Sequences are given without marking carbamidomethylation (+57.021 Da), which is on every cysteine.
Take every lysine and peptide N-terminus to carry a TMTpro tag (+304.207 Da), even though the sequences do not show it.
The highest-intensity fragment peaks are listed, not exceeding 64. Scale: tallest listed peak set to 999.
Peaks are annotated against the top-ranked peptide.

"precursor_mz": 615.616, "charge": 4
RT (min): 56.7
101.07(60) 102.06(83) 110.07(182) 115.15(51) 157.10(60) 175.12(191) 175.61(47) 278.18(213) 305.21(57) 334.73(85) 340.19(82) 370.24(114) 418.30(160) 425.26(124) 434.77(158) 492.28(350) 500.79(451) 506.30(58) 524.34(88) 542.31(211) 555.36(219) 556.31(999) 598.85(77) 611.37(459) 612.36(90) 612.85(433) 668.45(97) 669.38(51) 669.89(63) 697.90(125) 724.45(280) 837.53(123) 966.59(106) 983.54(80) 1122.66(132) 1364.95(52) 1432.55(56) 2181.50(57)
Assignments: 175.12 [y(1)] | 425.26 [y(3)] | 524.34 [y(4)] | 611.37 [y(5)] | 724.45 [y(6)] | 837.53 [y(7)] | 966.59 [y(8)] | 1122.66 [y(10)] | 418.30 [b(1)] | 555.36 [b(2)] | 278.18 [b(2)^2] | 668.45 [b(3)] | 334.73 [b(3)^2] | 370.24 [b(4)^2] | 434.77 [b(5)^2] | 983.54 [b(6)] | 492.28 [b(6)^2] | 556.31 [b(7)^2] | 612.85 [b(8)^2] | 669.38 [b(9)^2] | 697.90 [b(10)^2] | 157.10 [internal GV] | 101.07 [Imm-Q] | 102.06 [Imm-E] | 110.07 [Imm-H] | 305.21 [cleaved tag]
Candidates, best first:
1) IHIAEDQLIGVELLSVLHR | high
Modified residues: only the fixed ones
Theoretical neutral mass: 2458.4232 Da
Bond coverage: 17 of 18
Protein: HEAT repeat-containing protein 5B (Heatr5b, Q8C547)
Position in protein: 1629-1647
Precursor neutral mass: 2458.435 Da

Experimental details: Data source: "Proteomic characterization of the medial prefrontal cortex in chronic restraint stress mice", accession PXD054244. The sample was taken from Mus musculus. The sample: material: medial prefrontal cortex. The protease here was trypsin. Recorded on Orbitrap Fusion Lumos.